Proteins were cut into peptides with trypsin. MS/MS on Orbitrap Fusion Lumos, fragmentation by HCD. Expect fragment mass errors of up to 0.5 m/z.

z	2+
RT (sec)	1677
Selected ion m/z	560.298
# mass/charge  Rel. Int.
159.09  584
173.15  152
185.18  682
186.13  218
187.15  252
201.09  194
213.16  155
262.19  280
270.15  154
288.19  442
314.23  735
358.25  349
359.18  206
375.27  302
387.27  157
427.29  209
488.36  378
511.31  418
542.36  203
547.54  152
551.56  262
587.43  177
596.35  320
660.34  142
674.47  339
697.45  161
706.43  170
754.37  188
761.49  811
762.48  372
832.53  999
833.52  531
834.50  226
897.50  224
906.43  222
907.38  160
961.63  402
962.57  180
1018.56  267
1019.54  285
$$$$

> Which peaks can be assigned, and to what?
b2 159.09
y2 262.19
b3-H2O 270.15
b3 288.19
y3-NH3 358.25
b4 359.18
y3 375.27
y4 488.36
precursor-H2O++ 551.56
y5 587.43
y6 674.47
y7 761.49
y7 isotope 762.48
y8 832.53
y8 isotope 833.52
y9 961.63
y9 isotope 962.57
y10 1018.56

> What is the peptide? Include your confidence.
TGEASSVLIDK
Chance of being right: 99%

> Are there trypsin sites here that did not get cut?
Missed cleavages: none.

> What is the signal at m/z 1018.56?
The identity of the m/z 1018.56 peak is y10: the last 10 residues (GEASSVLIDK), charge 1+.

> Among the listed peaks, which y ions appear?
y2, y3, y4, y5, y6, y7, y8, y9 and y10.